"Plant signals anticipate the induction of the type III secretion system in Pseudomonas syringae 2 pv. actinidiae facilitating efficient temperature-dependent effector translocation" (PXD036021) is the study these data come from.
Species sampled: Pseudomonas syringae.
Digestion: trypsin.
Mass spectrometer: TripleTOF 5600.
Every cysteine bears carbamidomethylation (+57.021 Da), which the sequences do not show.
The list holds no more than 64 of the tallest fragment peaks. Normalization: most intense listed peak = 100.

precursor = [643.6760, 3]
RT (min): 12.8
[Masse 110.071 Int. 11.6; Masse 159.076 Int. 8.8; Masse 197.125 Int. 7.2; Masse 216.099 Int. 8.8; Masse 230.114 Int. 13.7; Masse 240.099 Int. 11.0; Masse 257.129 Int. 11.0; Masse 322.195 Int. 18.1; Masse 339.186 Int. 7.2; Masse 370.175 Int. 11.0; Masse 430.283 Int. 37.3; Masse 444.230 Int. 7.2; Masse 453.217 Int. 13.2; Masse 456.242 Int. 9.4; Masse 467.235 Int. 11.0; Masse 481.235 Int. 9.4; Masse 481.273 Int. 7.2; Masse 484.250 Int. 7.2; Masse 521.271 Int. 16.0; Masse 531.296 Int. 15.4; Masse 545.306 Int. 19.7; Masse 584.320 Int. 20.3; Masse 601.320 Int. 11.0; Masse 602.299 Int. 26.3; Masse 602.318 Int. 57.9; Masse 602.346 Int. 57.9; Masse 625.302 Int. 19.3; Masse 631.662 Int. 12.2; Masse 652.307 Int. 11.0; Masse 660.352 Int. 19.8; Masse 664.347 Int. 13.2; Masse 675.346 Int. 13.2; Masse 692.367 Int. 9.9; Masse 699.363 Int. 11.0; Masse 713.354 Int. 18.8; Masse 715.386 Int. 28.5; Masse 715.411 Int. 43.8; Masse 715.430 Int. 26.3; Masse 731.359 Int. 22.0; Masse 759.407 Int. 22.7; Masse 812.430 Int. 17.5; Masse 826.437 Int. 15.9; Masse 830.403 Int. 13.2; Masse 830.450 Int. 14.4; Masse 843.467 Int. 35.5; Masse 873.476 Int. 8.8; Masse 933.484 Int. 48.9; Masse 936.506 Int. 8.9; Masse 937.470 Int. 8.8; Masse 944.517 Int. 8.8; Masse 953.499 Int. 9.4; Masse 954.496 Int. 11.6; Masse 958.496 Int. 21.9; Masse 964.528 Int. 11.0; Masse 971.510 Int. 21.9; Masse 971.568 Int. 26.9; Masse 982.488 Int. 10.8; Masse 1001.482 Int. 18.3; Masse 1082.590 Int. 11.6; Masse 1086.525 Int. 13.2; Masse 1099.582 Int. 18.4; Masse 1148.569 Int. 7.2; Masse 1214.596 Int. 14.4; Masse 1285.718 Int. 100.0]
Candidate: SAAGTTLEVQQQLGDGVVR
ID confidence: 99%
Other possibilities: none found
PTMs: none
Monoisotopic mass: 1927.9963 Da
Error: +5.1 ppm
Explained intensity: 38%
Cleavages seen: 10 of 18
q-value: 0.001
Protein: ATP synthase subunit beta (atpD, Q4ZL24)
Species: Pseudomonas syringae
Observed mass: 1928.006 Da
Ion assignments:
mz,ion
159.076,b2
230.114,b3
370.175,b5-H2O
430.283,y4
484.250,internal VQQQ
545.306,y5
584.320,y6-H2O
602.318,b7
664.347,y12^2
713.354,b8-H2O
715.411,y7
731.359,b8
812.430,b9-H2O
826.437,y8-NH3
843.467,y8
953.499,y9-H2O
954.496,y9-NH3
958.496,b10
971.510,y9
1086.525,b11
1099.582,y10
1214.596,b12